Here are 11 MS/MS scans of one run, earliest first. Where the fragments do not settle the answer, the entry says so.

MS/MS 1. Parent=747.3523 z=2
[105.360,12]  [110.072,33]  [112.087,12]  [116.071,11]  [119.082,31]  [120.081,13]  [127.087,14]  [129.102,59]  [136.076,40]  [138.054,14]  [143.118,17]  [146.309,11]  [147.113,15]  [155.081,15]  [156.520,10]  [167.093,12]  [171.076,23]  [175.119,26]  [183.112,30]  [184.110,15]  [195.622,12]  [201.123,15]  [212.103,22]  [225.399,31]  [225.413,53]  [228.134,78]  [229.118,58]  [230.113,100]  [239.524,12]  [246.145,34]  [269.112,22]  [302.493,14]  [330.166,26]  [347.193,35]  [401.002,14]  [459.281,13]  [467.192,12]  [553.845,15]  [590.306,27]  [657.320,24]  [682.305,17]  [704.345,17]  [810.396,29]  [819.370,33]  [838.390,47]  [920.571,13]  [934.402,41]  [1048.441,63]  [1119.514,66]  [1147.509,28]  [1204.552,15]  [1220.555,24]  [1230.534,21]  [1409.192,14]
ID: RFNTANDDNVTQV - 99%
Protein match: Catalase (CAT, P04040); Residues: 431-443; Peptide ends: one end was not made by the enzyme
Fragment ions:
112.087  Imm-R-17
120.081  Imm-F
228.134  y2-18
229.118  y2-17
246.145  y2
330.166  y3-17
347.193  y3
590.306  b5
657.320  y6-18
704.345  b6
819.370  b7
934.402  b8
1048.441  b9
1119.514  a10
1147.509  b10
1230.534  b11-18

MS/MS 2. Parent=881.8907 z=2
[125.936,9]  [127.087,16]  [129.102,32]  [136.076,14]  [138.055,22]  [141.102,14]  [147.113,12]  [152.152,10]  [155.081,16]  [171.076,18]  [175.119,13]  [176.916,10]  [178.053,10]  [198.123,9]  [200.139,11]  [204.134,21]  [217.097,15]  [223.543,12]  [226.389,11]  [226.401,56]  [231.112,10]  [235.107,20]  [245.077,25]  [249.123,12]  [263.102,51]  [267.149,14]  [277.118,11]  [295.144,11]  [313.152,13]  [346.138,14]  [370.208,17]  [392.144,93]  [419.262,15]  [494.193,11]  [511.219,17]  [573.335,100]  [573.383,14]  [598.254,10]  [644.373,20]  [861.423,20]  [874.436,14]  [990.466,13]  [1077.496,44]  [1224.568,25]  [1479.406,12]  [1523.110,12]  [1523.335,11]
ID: FDEFFSEGC[+57.0215]APGSK[+57.0215]K - 70%
Fragment ions:
127.087  internal PG-28
129.102  y1-18
147.113  y1
155.081  internal PG
235.107  a2
245.077  internal DE
249.123  internal EF-28
263.102  b2
267.149  internal FF-28
277.118  internal EF
295.144  internal FF
313.152  internal APGS
392.144  b3
419.262  y3
511.219  internal EFFS
573.335  y5
644.373  y6
861.423  y8
990.466  y9
1077.496  y10
1224.568  y11

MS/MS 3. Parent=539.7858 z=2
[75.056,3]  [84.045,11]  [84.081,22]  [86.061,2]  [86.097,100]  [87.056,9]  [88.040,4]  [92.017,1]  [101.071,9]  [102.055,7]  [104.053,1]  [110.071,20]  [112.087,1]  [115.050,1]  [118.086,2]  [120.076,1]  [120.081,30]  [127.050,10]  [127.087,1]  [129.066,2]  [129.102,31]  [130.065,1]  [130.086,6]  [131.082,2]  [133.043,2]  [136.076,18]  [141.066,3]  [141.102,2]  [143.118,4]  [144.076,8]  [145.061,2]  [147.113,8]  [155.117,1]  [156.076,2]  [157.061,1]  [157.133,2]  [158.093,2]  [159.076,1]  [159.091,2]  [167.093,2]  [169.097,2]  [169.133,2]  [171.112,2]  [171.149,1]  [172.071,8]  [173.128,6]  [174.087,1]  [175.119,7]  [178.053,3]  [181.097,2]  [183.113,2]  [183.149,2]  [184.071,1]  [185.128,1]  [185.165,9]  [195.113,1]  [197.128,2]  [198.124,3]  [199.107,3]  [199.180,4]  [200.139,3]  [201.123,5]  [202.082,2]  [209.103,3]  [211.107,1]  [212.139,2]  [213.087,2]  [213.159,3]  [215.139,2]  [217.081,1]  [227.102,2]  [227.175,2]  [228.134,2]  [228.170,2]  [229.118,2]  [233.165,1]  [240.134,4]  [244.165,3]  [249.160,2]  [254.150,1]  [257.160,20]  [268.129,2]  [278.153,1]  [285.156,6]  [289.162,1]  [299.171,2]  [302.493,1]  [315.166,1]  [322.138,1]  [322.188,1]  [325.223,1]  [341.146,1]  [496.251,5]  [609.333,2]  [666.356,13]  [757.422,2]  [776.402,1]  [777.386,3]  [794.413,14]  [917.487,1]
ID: [+57.0215]-NLQGISSFR - 70%
Fragment ions:
84.045  Imm-Q-17
86.097  Imm-L/I
87.056  Imm-N
101.071  Imm-Q
112.087  Imm-R-17
120.081  Imm-F
143.118  internal GI-28
144.076  a1
158.093  y1-17
171.112  internal GI
172.071  b1
173.128  internal IS-28
175.119  y1
183.113  internal IS-18
201.123  internal IS
257.160  a2
268.129  b2-17
285.156  b2
299.171  internal LQG
322.138  internal SSF
322.188  y2
496.251  y4
609.333  y5
666.356  y6
776.402  y7-18
777.386  y7-17
794.413  y7

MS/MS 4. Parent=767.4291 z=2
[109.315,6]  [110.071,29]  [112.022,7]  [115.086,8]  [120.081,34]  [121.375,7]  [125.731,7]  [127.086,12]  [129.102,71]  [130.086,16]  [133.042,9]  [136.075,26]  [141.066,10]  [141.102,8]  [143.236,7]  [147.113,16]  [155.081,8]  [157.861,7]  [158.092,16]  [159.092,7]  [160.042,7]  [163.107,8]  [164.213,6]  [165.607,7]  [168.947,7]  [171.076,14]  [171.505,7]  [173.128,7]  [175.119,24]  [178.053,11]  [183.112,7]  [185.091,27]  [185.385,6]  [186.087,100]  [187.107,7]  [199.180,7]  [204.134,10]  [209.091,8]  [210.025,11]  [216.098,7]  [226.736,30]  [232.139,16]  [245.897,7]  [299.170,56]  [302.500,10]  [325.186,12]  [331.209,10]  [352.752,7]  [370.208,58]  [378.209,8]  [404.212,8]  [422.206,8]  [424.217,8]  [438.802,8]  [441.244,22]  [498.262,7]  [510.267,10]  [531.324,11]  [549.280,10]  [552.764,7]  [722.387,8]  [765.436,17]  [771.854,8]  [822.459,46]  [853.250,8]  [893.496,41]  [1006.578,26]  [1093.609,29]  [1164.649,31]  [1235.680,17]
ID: [+57.0215]-AGLAASLAGPHSIVGR - 75%
Fragment ions:
110.071  Imm-H
127.086  internal GP-28
155.081  internal GP
158.092  a2
175.119  y1
186.087  b2
232.139  y2
299.170  b3
331.209  y3
370.208  b4
441.244  b5
510.267  b6-18
531.324  y5
765.436  y7
822.459  y8
893.496  y9
1006.578  y10
1093.609  y11
1164.649  y12
1235.680  y13

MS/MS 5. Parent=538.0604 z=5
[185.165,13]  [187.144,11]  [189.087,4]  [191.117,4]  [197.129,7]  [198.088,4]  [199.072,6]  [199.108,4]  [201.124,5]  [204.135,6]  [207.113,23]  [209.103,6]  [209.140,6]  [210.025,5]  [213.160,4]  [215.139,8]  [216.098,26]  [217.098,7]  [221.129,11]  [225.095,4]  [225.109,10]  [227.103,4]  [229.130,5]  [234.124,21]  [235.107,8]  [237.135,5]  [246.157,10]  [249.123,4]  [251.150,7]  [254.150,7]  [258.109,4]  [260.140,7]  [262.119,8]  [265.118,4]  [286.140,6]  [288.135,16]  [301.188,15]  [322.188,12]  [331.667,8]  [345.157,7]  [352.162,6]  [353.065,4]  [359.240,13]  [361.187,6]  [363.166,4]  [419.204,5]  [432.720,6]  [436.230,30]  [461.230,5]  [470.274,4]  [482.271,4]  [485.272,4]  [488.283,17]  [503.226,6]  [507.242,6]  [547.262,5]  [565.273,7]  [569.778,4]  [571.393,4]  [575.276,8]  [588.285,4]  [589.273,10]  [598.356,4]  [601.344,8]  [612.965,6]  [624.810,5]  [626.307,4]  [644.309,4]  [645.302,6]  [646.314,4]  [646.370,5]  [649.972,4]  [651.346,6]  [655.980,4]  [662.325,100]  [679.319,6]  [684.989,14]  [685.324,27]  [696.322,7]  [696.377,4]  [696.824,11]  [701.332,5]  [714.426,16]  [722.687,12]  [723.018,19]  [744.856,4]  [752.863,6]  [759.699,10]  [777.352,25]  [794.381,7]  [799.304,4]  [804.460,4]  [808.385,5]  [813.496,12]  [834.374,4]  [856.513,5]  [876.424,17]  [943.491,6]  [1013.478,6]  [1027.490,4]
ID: not identified

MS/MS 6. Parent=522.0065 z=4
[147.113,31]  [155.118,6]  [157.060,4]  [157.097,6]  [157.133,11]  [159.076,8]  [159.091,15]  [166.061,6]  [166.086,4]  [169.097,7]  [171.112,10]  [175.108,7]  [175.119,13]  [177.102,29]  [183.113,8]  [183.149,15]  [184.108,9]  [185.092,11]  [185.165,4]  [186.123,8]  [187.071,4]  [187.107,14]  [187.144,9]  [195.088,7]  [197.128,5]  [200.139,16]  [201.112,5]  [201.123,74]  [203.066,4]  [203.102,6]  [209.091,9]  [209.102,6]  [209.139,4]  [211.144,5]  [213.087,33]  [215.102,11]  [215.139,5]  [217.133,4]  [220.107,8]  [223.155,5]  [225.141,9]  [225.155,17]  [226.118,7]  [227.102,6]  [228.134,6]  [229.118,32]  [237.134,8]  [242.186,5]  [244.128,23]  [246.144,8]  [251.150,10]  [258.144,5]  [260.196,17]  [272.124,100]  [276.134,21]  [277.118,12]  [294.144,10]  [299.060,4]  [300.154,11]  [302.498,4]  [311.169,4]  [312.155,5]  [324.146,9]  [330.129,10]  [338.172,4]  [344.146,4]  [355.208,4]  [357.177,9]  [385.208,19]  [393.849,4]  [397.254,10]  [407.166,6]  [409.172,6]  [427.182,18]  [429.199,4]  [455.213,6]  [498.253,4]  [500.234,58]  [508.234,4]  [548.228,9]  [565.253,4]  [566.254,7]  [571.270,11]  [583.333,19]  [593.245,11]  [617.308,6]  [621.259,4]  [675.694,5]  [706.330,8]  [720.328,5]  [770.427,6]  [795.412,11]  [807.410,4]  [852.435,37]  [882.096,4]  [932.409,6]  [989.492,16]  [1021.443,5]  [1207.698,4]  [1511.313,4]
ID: [+57.0215]-VDIDAPDVDVHGPDWHLK - 90%
Protein match: Neuroblast differentiation-associated protein AHNAK (AHNAK, Q09666)
Fragment ions:
147.113  y1
157.097  b1
159.091  Imm-W
242.186  y2-18
244.128  a2
260.196  y2
272.124  b2
300.154  internal IDA
312.155  internal PDV
330.129  internal DVD
344.146  internal DID
385.208  b3
397.254  y3
407.166  internal HGPD
427.182  internal PDVD
429.199  internal DVDV
500.234  b4
571.270  b5
583.333  y4
795.412  y6
852.435  y7
989.492  y8

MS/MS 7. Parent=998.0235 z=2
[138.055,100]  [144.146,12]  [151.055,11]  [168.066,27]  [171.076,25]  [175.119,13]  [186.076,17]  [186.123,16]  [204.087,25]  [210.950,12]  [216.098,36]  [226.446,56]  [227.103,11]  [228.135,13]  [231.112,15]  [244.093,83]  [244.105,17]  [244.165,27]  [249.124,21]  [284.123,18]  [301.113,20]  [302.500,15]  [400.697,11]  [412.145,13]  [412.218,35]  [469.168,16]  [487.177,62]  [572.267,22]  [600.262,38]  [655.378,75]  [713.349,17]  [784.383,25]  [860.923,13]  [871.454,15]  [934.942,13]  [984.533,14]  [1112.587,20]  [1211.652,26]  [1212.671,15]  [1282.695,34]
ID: [+57.0215]-DAGEGLLAVQITDPEGKPK - 60%; alternatively D[+57.0215]AGEGLLAVQITDPEGKPK - 10%
Fragment ions under the best match:
186.123  internal GK
216.098  a2
227.103  internal PE
228.135  internal VQ
244.093  b2
244.165  y2
284.123  internal PEG
301.113  b3
412.145  b4-18
412.218  internal PEGK
469.168  b5-18
487.177  b5
572.267  a6
600.262  b6
655.378  y6
713.349  b7
784.383  b8
871.454  y8
984.533  y9
1112.587  y10
1211.652  y11
1282.695  y12

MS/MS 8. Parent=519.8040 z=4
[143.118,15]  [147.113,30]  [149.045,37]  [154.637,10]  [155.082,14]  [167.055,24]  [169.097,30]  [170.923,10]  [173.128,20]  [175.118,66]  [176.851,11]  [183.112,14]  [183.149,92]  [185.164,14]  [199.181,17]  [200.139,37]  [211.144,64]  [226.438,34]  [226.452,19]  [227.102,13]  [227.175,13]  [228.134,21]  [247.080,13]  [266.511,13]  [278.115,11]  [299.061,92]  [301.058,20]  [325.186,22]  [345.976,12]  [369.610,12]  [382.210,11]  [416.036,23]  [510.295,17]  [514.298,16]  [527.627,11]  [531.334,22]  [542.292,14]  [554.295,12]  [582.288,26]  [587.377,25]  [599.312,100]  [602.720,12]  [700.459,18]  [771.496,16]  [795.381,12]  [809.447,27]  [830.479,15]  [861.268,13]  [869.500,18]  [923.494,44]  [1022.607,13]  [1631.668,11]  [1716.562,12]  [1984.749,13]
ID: [+57.0215]-KEGGLGPLNIPLLADVTRR - 30%
Fragment ions:
175.118  y1
228.134  internal GGL
325.186  internal PLN
382.210  internal GPLN
514.298  a5
531.334  y4
542.292  b5
582.288  b6-17
599.312  b6
809.447  b8
830.479  y7
923.494  b9
1022.607  y9-18

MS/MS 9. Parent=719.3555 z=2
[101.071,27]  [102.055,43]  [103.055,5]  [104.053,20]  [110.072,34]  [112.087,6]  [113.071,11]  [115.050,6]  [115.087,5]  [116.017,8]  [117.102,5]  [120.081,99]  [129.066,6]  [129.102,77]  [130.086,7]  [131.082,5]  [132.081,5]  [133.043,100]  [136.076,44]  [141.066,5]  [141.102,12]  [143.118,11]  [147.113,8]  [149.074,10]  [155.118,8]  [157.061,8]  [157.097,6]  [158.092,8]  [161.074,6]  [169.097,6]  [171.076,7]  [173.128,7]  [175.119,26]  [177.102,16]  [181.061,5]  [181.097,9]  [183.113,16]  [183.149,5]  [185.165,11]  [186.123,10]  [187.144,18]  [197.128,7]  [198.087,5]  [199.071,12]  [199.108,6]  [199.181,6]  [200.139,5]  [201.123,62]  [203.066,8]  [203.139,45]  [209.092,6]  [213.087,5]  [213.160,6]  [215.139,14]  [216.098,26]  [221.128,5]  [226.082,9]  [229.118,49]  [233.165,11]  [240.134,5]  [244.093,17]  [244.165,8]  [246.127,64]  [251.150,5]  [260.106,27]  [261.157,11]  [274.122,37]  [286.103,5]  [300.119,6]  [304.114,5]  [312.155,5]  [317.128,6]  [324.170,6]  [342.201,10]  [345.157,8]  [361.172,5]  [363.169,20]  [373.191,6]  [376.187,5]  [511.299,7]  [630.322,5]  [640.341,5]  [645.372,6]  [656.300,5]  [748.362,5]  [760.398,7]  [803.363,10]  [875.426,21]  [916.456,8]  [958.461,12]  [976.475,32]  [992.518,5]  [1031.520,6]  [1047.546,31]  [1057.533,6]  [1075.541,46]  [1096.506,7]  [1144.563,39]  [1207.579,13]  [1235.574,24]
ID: DLLFRDDTVC[+57.0215]LA - 99%
Protein match: Serotransferrin (TF, P02787); Residues: 647-658; Peptide ends: one end was not made by the enzyme
Fragment ions:
112.087  Imm-R-17
120.081  Imm-F
133.043  Imm-C(cam)
201.123  a2
203.139  y2
229.118  b2
342.201  b3
345.157  y3-18
363.169  y3
373.191  internal VC[+57.0215]L
645.372  b5
760.398  b6
875.426  b7
958.461  b8-18
976.475  b8
1047.546  a9
1057.533  b9-18
1075.541  b9
1096.506  y9
1207.579  a10
1235.574  b10

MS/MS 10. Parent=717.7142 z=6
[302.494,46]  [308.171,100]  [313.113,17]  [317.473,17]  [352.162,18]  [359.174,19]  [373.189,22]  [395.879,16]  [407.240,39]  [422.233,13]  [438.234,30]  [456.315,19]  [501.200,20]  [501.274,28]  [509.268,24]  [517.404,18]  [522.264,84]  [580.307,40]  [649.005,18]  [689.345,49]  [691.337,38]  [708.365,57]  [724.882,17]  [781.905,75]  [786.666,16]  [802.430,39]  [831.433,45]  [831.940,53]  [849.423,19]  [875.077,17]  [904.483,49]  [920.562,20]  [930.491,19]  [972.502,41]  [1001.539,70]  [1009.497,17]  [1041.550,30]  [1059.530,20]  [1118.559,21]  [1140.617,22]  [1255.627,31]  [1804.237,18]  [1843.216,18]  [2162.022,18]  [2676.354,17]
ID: [+57.0215]-LHVDPENFRLLGNVLVC[+57.0215]VLAHHFGKEFTPPVQAAYQK - 35%
Fragment ions:
308.171  b2
352.162  internal HVD
359.174  internal VC[+57.0215]V
373.189  internal LVC[+57.0215]
407.240  b3
438.234  y3
501.274  y9^2
509.268  y4
522.264  b4
580.307  y5
691.337  y6-17
708.365  y6
724.882  b12^2
781.905  b13^2
831.433  b14^2
831.940  b14^2+i
904.483  y8
1001.539  y9
1255.627  y22-17^2

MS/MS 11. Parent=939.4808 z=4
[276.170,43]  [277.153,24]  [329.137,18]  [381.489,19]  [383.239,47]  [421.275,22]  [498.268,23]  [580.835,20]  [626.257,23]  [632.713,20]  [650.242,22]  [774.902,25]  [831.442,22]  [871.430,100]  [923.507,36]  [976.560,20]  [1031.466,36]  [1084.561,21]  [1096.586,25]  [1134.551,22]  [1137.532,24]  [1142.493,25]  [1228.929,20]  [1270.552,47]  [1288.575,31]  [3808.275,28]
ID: FKDLGE[+57.0215]ENFKALVLIAFAQYLQQC[+57.0215]PFEDHVK - 10%; alternatively FKDLGEE[+57.0215]NFKALVLIAFAQYLQQC[+57.0215]PFEDHVK - 10%; alternatively FKD[+57.0215]LGEENFKALVLIAFAQYLQQC[+57.0215]PFEDHVK - 10%
Fragment ions under the best match:
276.170  b2
277.153  internal YL
383.239  y3
498.268  y4
626.257  internal PFEDH
774.902  b13^2
831.442  b14^2
871.430  y7
923.507  b16^2
1031.466  y8
1084.561  y27^3
1096.586  b19^2
1137.532  b9
1142.493  y9-17
1270.552  y10-17

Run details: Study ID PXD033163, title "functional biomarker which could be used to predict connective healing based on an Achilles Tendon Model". The sample comes from Homo sapiens. Conditions of this sample: material: Achilles tendon biopsy; clinical group: acute Achilles tendon rupture; method: C18 nanoLC, Q Exactive HF, data-dependent HCD. Proteins were proteolysed with trypsin. Fragmentation mode: HCD.